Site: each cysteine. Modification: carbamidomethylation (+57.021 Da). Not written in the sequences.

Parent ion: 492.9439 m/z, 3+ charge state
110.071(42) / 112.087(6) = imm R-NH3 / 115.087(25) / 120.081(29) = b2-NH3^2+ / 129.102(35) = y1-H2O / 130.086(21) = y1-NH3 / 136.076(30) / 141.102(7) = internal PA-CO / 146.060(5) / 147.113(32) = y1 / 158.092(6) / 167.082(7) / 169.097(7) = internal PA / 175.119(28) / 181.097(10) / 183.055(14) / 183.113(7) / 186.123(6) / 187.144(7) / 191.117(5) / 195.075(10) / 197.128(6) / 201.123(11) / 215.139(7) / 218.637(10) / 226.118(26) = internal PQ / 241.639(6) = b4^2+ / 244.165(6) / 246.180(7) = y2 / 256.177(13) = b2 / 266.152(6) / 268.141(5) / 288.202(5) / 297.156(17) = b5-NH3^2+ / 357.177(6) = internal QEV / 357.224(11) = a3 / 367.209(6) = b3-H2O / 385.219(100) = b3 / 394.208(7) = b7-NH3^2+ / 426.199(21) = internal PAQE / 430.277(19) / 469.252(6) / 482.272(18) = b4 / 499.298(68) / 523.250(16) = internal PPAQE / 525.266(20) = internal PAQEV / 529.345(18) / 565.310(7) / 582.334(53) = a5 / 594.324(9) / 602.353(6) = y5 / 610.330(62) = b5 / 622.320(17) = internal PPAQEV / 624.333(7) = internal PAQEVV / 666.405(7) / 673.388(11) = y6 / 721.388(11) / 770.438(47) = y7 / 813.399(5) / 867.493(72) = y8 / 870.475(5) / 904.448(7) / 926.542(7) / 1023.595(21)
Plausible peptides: {"RVEPQPPAQEVVK": "99%"}
Modified residues: none
Backbone bonds with an ion: 9 of 12
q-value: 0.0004
Precursor neutral mass: 1475.810 Da

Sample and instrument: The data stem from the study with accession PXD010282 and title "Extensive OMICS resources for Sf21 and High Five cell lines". Species in the dataset: Spodoptera frugiperda and Trichoplusia ni. Experimental condition: strain: Sf21; material: cells; extract: tryptic peptides, high pH reversed-phase prefractionated; method: MaxQuant Andromeda peak list, HCD FTMS. Proteins were digested with trypsin. Fragments with a clear isotope pattern were recalculated as singly charged ions.